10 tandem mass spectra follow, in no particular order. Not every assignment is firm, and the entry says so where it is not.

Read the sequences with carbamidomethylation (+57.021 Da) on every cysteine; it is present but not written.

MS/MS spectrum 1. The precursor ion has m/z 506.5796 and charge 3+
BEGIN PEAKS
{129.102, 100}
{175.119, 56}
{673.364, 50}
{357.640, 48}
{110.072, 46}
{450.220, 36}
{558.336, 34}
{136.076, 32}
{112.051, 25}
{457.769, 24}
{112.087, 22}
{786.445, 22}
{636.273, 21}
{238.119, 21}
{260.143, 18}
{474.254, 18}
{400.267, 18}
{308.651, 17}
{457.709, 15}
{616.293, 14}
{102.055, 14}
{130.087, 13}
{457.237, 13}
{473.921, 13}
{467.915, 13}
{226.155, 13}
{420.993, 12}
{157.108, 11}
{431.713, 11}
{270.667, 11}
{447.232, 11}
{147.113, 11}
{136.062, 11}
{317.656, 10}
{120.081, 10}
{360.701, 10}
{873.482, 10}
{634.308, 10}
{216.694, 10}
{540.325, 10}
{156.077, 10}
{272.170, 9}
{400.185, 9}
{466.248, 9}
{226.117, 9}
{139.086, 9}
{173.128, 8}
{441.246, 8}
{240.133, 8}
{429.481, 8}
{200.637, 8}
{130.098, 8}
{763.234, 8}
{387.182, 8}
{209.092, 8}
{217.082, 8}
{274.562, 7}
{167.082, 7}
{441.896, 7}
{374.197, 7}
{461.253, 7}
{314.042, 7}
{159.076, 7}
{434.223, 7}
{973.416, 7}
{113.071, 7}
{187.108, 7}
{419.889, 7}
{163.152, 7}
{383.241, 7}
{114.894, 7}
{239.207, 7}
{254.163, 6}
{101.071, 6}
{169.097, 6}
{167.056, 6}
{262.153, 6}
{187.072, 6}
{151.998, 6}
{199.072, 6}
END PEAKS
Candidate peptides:
- RSHS[+79.9663]PSIDGTPKR 0.85
- RS[+79.9663]HSPSIDGTPKR 0.10
The peaks do not settle the modification site.
Cleavages seen: 6 of 12 | Protein: Poly(A) polymerase gamma (PAPOLG, Q9BWT3) | Organism: Homo sapiens | Order taken from the database: R1-P5, G9-T10, P11-K12
Identified fragments (first sequence):
m/z 175.119: y1
m/z 673.364: y6
m/z 357.640: b6-H2O^2
m/z 110.072: imm(H)
m/z 450.220: b4-H3PO4
m/z 558.336: y5
m/z 112.087: imm(R-NH3)
m/z 786.445: y7
m/z 474.254: precursor-H3PO4^3+i
m/z 400.267: y3
m/z 473.921: precursor-H3PO4^3
m/z 157.108: y1-H2O
m/z 431.713: b8-H3PO4^2
m/z 270.667: y5-H2O^2
m/z 317.656: b6-H3PO4^2
m/z 873.482: y8
m/z 634.308: b6-H3PO4
m/z 540.325: y5-H2O
m/z 200.637: y3^2
m/z 387.182: int(IDGT)
m/z 374.197: b7-H3PO4^2
m/z 383.241: y3-NH3

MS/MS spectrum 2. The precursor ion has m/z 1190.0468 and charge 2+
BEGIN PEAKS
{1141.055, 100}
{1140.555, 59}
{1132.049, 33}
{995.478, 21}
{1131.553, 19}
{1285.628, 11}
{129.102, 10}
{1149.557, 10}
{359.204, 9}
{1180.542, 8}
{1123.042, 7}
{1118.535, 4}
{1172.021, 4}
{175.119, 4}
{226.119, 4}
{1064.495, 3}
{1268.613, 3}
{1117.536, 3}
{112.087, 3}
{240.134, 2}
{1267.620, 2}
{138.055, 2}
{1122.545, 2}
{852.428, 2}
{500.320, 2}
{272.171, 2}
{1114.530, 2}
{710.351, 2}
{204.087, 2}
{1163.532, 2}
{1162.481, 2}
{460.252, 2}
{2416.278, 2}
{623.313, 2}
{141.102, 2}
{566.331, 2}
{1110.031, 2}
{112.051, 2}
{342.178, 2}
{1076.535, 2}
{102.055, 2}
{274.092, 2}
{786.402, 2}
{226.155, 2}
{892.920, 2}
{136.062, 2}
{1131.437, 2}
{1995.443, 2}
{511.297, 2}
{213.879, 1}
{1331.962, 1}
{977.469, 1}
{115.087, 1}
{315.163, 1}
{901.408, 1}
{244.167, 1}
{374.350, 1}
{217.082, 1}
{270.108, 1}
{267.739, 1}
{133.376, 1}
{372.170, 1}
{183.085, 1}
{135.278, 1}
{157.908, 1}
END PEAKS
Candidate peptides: unidentified

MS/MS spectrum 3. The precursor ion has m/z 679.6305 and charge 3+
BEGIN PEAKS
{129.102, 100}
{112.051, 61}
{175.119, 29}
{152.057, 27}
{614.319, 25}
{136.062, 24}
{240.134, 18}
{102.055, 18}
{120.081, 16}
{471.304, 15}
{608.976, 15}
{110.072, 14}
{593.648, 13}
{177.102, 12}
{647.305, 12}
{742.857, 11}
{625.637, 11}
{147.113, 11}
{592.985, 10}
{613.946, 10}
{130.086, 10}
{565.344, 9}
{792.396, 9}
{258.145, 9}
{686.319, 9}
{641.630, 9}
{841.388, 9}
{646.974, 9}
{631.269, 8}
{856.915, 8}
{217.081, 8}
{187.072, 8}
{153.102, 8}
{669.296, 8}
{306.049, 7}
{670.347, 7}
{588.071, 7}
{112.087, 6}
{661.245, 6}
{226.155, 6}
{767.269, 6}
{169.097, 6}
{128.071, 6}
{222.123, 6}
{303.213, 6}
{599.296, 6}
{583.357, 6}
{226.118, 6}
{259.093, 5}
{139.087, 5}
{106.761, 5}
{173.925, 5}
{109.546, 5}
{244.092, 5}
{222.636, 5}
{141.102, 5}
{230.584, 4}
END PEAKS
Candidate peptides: none found

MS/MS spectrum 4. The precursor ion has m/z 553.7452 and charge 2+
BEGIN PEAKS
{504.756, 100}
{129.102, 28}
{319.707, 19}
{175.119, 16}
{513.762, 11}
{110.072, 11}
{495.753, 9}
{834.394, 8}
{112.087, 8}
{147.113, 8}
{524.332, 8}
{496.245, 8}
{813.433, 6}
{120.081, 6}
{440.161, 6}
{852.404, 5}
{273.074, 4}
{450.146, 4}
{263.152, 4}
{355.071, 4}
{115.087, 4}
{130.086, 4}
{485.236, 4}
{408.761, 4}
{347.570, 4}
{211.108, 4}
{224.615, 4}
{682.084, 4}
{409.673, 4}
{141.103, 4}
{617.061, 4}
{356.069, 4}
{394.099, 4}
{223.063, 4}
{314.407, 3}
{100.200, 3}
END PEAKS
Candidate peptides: none found

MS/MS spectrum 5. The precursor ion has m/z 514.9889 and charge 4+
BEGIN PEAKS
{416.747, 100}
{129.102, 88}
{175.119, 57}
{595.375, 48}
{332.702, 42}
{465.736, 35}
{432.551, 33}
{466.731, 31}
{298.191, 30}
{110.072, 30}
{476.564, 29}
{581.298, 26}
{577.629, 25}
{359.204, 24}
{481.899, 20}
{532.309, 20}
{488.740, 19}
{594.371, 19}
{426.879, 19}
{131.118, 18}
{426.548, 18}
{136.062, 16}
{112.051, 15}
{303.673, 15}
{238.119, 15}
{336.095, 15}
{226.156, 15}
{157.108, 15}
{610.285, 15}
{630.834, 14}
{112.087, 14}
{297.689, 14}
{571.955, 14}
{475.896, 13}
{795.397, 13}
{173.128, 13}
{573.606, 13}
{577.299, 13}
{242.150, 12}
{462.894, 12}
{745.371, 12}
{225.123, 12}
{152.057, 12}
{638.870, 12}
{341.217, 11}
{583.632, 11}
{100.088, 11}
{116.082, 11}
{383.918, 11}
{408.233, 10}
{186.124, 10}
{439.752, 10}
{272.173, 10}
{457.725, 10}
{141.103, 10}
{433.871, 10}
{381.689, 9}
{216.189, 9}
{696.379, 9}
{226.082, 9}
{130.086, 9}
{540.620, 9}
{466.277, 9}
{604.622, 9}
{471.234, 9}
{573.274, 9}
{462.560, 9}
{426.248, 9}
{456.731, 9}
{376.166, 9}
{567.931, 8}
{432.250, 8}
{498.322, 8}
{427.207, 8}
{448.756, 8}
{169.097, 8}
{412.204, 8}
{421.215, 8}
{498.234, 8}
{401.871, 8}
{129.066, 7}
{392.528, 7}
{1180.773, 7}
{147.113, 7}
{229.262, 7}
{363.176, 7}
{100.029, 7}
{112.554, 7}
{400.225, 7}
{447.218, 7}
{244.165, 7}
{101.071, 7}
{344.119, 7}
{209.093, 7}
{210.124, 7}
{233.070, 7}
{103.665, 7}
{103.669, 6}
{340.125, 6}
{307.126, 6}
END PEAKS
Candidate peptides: unassigned

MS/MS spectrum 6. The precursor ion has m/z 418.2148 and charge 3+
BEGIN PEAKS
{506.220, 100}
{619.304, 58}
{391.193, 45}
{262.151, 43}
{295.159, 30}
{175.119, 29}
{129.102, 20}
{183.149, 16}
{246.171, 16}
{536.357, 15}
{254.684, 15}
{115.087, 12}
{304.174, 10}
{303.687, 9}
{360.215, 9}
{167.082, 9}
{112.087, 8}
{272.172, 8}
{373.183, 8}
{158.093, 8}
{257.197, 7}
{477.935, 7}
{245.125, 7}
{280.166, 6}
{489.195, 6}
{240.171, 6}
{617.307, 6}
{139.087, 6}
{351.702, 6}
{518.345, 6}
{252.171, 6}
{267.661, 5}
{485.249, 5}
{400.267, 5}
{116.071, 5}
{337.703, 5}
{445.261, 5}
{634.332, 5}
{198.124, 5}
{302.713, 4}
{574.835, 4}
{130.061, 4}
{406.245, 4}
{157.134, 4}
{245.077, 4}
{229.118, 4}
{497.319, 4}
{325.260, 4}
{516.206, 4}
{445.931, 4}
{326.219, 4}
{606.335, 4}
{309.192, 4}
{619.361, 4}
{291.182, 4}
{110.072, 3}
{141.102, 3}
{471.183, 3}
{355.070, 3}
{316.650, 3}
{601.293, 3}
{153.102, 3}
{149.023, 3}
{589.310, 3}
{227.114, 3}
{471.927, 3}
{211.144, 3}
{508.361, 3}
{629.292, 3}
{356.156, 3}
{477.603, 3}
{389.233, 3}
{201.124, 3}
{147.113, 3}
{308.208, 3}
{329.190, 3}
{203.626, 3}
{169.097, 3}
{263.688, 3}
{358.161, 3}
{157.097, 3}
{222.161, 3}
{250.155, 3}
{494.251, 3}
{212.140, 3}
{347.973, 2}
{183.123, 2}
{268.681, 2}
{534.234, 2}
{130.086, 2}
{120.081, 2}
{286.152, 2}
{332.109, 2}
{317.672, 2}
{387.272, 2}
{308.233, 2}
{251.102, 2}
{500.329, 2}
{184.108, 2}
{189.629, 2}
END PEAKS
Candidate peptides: no reliable match

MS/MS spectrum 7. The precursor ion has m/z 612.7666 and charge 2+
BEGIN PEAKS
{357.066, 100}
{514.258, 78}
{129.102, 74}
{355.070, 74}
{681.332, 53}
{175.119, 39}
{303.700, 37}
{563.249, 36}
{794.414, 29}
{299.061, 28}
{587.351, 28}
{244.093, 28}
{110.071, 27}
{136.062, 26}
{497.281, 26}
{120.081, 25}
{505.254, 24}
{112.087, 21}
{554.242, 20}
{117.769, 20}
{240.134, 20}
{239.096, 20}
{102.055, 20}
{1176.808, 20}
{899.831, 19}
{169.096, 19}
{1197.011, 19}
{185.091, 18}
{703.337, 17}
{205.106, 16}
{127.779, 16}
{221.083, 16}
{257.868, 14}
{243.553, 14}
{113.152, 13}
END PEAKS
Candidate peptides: unidentified

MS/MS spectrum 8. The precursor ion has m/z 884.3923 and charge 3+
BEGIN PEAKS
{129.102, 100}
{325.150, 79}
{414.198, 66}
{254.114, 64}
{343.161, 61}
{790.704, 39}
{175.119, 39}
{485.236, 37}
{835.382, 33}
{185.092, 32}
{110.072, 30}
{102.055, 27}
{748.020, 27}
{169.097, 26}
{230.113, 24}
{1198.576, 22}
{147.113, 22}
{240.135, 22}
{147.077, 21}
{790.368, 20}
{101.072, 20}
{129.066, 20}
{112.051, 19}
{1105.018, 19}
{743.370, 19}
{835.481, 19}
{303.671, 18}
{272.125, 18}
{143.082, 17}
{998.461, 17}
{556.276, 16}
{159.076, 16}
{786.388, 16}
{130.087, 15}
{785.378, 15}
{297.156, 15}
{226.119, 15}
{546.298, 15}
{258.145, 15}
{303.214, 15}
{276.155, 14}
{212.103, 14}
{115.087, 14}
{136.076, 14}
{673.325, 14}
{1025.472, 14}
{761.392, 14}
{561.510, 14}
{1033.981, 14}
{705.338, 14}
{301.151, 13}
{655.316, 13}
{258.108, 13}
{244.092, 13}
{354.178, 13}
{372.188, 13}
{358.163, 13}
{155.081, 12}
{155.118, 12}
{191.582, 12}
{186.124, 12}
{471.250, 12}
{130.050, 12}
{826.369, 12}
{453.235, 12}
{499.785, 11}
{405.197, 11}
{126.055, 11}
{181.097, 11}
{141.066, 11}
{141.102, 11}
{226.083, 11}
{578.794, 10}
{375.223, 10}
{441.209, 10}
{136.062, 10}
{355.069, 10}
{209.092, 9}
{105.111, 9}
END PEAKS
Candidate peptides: no reliable match

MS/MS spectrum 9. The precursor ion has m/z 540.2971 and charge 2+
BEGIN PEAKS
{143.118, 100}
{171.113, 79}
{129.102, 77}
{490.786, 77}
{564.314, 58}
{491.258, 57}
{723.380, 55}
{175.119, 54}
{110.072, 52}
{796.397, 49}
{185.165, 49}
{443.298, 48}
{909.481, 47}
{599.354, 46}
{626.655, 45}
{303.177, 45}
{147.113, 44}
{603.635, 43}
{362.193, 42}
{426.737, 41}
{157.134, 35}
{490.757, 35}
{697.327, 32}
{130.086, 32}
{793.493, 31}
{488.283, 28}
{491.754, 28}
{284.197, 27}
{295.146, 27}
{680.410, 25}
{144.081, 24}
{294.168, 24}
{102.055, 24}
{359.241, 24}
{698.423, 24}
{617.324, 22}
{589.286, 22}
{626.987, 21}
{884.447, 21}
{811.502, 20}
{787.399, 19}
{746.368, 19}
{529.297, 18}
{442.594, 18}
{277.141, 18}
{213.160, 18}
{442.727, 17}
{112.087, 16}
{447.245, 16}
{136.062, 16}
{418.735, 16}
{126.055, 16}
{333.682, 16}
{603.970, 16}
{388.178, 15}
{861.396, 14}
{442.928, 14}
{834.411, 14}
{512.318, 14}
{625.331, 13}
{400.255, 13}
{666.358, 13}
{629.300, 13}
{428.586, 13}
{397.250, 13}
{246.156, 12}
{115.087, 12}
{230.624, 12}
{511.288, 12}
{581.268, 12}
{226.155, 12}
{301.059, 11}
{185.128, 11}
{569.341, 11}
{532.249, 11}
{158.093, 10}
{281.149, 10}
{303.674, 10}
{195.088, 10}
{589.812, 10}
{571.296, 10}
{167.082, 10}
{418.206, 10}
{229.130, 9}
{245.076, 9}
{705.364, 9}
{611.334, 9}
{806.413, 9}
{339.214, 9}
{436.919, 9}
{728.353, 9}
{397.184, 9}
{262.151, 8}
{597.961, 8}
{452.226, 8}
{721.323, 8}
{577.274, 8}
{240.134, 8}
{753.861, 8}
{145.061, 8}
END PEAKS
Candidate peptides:
- AVIVSS[+79.9663]PKAK 0.95
Cleavages seen: 5 of 9 | Protein: Zinc finger protein 638 (ZNF638, Q14966) | Organism: Homo sapiens | Order taken from the database: A1-V2, S5-S6, P7-A9
Identified fragments:
m/z 143.118: a2
m/z 171.113: b2
m/z 129.102: y1-H2O
m/z 796.397: y7
m/z 443.298: y4
m/z 909.481: y8
m/z 599.354: y6-H3PO4
m/z 147.113: y1
m/z 697.327: y6
m/z 130.086: y1-NH3
m/z 284.197: b3
m/z 698.423: y7-H3PO4
m/z 811.502: y8-H3PO4
m/z 512.318: y5-H3PO4

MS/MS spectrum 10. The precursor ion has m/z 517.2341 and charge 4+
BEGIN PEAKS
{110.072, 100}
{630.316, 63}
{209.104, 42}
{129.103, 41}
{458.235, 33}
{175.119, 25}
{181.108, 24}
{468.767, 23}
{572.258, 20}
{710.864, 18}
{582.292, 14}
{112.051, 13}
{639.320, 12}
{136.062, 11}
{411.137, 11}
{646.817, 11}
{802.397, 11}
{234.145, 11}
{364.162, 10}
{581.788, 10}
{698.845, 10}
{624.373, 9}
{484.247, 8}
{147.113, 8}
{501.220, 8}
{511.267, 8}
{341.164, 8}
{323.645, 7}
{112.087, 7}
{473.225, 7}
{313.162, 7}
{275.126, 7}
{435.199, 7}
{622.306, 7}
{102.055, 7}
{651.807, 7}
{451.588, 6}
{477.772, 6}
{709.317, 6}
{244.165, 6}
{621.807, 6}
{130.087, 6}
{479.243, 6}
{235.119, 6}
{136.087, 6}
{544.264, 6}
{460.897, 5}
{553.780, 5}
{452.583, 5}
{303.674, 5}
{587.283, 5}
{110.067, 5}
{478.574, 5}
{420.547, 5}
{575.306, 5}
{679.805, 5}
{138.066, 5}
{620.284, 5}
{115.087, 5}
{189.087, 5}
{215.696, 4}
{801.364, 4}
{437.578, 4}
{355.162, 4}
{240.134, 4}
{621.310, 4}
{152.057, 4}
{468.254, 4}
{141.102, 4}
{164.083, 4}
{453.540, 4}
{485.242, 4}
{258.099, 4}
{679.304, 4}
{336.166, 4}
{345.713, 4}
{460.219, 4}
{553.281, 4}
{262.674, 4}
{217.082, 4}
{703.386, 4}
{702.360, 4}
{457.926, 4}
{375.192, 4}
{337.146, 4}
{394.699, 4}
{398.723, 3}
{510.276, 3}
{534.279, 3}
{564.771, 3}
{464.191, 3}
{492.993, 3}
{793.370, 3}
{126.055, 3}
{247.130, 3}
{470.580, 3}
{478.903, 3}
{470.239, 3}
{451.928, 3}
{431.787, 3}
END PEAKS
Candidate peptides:
- HAPEHHPGHGDRLS[+79.9663]PGER 0.99
Cleavages seen: 6 of 17 | Protein: Ubiquitin carboxyl-terminal hydrolase 42 (USP42, Q9H9J4) | Organism: Homo sapiens | Order taken from the database: H1-A2, P3-E4, P7-S14, P15-E17
Identified fragments:
m/z 110.072: imm(H)
m/z 630.316: y12-H3PO4^2
m/z 209.104: b2
m/z 458.235: y4
m/z 175.119: y1
m/z 181.108: a2
m/z 572.258: b5
m/z 364.162: int(PEH)
m/z 581.788: y11-H3PO4^2
m/z 698.845: y13-H3PO4^2
m/z 501.220: int(PEHH)
m/z 112.087: imm(R-NH3)
m/z 435.199: b4
m/z 102.055: imm(E)
m/z 709.317: b6
m/z 544.264: a5
m/z 679.805: y12^2+i
m/z 620.284: int(PGHGDR)
m/z 355.162: b6^2
m/z 679.304: y12^2
m/z 553.281: y10-H3PO4^2
m/z 398.723: y7-H3PO4^2
m/z 464.191: int(PGHGD)

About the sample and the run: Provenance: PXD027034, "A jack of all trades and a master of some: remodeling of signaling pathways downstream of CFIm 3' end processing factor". organism=Homo sapiens. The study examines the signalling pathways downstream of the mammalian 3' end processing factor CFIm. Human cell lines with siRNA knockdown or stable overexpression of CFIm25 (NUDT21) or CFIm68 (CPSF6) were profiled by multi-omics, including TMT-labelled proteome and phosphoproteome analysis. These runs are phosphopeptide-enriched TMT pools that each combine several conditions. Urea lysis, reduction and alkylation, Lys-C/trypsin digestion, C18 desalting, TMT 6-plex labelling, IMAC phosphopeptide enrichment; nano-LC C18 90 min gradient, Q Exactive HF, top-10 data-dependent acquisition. What were the spectra measured on? Q Exactive HF.